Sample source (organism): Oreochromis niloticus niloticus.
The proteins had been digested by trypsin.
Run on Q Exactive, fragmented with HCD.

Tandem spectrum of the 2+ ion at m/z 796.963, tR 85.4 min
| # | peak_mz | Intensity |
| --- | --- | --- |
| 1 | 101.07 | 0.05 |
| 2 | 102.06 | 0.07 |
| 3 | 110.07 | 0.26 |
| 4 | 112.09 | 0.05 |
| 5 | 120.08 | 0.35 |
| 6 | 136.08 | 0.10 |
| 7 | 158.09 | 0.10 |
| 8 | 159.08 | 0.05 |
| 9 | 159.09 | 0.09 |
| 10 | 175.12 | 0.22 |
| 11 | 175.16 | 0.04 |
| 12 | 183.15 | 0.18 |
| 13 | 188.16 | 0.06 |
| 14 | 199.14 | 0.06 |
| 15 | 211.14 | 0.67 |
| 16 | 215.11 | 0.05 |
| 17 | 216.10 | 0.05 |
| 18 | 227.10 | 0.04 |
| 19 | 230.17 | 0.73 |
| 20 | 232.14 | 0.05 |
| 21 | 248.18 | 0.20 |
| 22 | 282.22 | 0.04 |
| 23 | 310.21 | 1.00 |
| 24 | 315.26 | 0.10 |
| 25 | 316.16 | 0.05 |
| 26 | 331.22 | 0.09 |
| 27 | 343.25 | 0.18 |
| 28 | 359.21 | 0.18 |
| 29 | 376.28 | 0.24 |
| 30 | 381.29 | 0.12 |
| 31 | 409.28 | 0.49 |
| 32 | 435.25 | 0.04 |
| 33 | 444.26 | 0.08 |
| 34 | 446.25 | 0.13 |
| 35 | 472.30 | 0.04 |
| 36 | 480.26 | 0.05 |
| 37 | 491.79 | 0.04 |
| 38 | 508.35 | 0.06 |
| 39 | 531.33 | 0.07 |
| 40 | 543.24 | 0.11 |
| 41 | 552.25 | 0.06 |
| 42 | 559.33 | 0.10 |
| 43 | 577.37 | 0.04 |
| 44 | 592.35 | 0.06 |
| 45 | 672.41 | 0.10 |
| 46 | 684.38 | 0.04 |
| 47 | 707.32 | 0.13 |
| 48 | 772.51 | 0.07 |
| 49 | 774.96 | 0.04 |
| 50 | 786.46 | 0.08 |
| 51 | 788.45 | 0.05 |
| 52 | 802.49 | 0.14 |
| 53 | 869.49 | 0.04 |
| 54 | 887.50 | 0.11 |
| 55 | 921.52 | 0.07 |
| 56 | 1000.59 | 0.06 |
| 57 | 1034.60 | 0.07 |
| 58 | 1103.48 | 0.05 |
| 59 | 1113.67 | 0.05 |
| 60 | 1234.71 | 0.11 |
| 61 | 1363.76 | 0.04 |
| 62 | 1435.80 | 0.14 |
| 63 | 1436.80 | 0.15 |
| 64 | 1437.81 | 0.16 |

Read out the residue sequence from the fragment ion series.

Given a precursor m/z of 796.963 and a charge of 2+, the neutral mass equals 1591.911 Da.

y series | from C-terminus | start H2O + H+ (19.018):
y1 175.12: +156.10 = R
y2 232.14: +57.02 = G
y4 480.26: +248.12 = a mass that would fit F + T
y? 921.52: +441.26 = an unresolved gap
y? 1034.60: +113.08 = L/I
y? 1234.71: +200.11 = a mass that would fit L/I + S, or T + V
What is left from the last y ion to MH+: 358.21 = E with the terminal +229.16

b-ion ladder, read starting at the N-terminus, from a single proton (1.007):
b1 359.21: +358.20 = E with the terminal +229.16
b2 446.25: +87.04 = S
b3 559.33: +113.08 = L/I
b4 672.41: +113.08 = L/I
b5 786.46: +114.05 = N
b6 887.50: +101.04 = T
b7 1000.59: +113.09 = L/I
b8 1113.67: +113.08 = L/I

These singly charged ions give only part of the sequence: (tmt)-ESLLNTLL<gap 248.12>GR. L stands for leucine or isoleucine, which have the same mass.

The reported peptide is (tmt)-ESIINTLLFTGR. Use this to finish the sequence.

FT weighs 248.116, for the gap of 248.12.
The whole peptide comes to 1591.914 Da, against 1591.911 measured.

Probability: 99%
Identified fragments:
175.12 y1+
232.14 y2+
480.26 y4+
921.52 y8+
1034.60 y9+
1234.71 y11+
359.21 b1+
446.25 b2+
559.33 b3+
672.41 b4+
786.46 b5+
887.50 b6+
1000.59 b7+
1113.67 b8+
158.09 y1-NH3+
215.11 y2-NH3+
316.16 y3-NH3+
869.49 b6-H2O+
331.22 a1+
531.33 a3+
788.45 p-NH3++
102.06 E immonium
112.09 R-NH3 immonium
120.08 F immonium
230.17 intact tag